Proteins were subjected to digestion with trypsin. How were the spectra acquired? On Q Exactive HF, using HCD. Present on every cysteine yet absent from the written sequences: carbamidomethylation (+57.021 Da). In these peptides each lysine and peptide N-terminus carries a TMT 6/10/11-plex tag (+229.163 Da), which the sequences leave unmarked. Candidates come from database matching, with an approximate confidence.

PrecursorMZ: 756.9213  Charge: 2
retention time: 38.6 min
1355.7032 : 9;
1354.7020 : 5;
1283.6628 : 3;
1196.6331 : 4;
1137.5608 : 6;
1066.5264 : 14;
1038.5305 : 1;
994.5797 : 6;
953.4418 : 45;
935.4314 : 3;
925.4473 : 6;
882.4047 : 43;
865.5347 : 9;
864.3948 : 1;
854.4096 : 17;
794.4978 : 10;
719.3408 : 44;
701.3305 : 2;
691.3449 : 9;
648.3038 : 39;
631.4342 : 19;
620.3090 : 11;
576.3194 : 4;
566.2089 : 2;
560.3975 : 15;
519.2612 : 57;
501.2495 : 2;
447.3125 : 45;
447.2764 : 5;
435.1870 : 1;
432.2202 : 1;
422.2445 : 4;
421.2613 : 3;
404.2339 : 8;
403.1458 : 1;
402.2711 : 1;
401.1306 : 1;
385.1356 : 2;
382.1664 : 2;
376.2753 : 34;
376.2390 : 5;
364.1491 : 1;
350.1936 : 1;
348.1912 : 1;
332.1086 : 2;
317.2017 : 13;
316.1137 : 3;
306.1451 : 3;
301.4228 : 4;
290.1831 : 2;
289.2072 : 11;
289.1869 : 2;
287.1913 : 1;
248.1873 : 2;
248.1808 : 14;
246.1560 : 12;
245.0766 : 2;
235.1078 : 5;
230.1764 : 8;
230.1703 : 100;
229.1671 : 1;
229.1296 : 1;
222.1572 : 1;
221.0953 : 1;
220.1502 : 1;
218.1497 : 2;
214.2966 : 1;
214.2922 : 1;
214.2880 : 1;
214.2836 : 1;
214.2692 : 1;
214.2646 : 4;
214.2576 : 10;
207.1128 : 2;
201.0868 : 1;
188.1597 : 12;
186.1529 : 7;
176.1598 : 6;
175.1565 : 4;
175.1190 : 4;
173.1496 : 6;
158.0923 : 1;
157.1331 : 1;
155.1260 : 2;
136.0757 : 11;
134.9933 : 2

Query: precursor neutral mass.
Take the m/z, subtract 1.00728, multiply what remains by 2, and you get 1511.828 Da.

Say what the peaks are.
376.2753 y1, 447.3125 y2, 560.3975 y3, 631.4342 y4, 794.4978 y5, 865.5347 y6, 994.5797 y7, 1196.6331 y9, 317.2017 b1, 404.2339 b2, 519.2612 b3, 648.3038 b4, 719.3408 b5, 882.4047 b6, 953.4418 b7, 1066.5264 b8, 1137.5608 b9, 501.2495 b3-18, 701.3305 b5-18, 864.3948 b6-18, 935.4314 b7-18, 289.2072 a1, 376.2390 a2, 620.3090 a4, 691.3449 a5, 854.4096 a6, 925.4473 a7, 1038.5305 a8, 201.0868 EA internal, 207.1128 AY-28 internal, 235.1078 AY internal, 245.0766 DE internal, 306.1451 AYA internal, 316.1137 DEA internal, 332.1086 SDE internal, 348.1912 YAI internal, 364.1491 EAY internal, 403.1458 SDEA internal, 435.1870 EAYA internal, 136.0757 imm Y, 230.1703 whole tag

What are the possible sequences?
SSDEAYAIAK
Match probability: 0.99

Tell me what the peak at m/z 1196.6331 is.
m/z 1196.6331 is identified as y9, representing the last 9 residues (SDEAYAIAK), charge 1+.

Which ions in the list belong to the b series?
b1, b2, b3, b4, b5, b6, b7, b8 and b9.

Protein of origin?
Succinate--CoA ligase [ADP-forming] subunit beta, mitochondrial (Sucla2, Q9Z2I9), residues 79 to 88.